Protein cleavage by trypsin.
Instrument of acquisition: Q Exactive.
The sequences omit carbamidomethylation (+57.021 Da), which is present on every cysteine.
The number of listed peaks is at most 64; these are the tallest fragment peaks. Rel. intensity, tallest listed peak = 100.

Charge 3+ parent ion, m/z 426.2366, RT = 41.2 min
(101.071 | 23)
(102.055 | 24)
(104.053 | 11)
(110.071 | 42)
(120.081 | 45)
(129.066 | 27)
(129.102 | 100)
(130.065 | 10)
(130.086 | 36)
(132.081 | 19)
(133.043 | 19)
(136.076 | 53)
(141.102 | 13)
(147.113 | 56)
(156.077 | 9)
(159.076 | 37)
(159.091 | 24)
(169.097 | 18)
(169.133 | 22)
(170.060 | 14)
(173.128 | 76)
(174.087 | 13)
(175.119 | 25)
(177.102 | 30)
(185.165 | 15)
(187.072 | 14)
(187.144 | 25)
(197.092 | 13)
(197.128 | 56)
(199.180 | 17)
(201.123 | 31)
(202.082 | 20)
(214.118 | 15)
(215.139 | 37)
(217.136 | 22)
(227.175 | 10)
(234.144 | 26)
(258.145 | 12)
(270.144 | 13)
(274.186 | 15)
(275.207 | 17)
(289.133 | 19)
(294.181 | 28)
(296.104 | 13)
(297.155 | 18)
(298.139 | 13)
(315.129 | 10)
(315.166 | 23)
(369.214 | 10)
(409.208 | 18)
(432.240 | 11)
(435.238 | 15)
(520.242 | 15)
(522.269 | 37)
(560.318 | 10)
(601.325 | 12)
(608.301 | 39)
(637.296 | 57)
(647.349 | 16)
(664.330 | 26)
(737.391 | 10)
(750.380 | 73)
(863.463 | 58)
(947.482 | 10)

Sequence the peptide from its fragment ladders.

The 3+ precursor ion, m/z 426.2366, has neutral mass 1275.688 Da.

Take water plus a proton (19.018) as the start and read the y series from the C-terminus:
y1 147.113: +128.095 = K
y2 275.207: +128.094 = K
y3 435.238: +160.031 = C(+57.02)
y4 522.269: +87.031 = S
y5 637.296: +115.027 = D
y6 750.380: +113.084 = L/I
y7 863.463: +113.083 = L/I
Remainder from the last y ion to MH+: 413.23 = an unresolved gap

So far the sequence reads <gap 413.23>LLDSCKK, with masses in place of the unread parts. Leu and Ile weigh the same, so both are written L.

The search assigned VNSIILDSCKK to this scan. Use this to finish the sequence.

- VNSI: calculated 413.227, observed 413.23
Its calculated mass is 1275.686 Da, and the precursor gives 1275.688.

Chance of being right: 99%
Fragment annotation: 147.113 is y1+ +K, 275.207 is y2+ +K, 435.238 is y3+ +C, 522.269 is y4+ +S, 637.296 is y5+ +D, 750.380 is y6+ +L, 863.463 is y7+ +I, 432.240 is y7++, 214.118 is b2+ +VN, 129.102 is y1-H2O+, 130.086 is y1-NH3+, 197.092 is b2-NH3+, 297.155 is internal NSI-H2O, 315.166 is internal NSI, 133.043 is imm C(cam)